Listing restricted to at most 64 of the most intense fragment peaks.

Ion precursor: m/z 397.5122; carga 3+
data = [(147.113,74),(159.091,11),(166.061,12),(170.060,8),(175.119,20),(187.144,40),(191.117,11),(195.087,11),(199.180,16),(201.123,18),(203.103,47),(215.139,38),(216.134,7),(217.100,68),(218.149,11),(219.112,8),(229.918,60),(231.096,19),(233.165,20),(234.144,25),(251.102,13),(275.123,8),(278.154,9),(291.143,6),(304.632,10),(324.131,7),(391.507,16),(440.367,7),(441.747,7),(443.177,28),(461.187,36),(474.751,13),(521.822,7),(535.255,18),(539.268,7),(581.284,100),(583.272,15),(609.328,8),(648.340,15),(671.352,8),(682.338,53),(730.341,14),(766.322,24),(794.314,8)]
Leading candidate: (fo)-HGTHFADYSK
P(correct): 55%
Competing matches: HGT(fo)HFADYSK (30%)
The peaks do not settle the modification site.
Source protein: AMPK1_CBM domain-containing protein (CELE_F46H5.7, H2L049)
Protein positions: 88-97
Observed mass: 1189.515 Da
Ions assigned, assuming the first:
147.113 y1
166.061 b1
195.087 a2
216.134 y2-H2O
231.096 b4 2+
234.144 y2
304.632 b5 2+
324.131 b3
391.507 parent-H2O 3+
443.177 b4-H2O
461.187 b4
583.272 y5
730.341 y6
766.322 a7
794.314 b7

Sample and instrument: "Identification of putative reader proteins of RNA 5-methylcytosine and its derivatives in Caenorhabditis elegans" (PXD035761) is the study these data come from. Taxonomy: Caenorhabditis elegans. Whole-worm lysate pulldown with biotinylated modified RNA baits; TCEP reduction, iodoacetamide alkylation, Lys-C/trypsin digestion, C18 desalting; nano RP-LC (50 cm EASY-Spray C18, 4 h gradient) on Q Exactive, DDA top-15 HCD; MaxQuant, iBAQ. The sample: material: whole worm lysate, RNA bait pulldown; time: gravid adult; medium: NGM plates with E. coli HB101. Digestion was done with trypsin. Data acquired on Q Exactive. Multiply charged fragments may be listed at their singly charged m/z, since the data were charge-deconvoluted.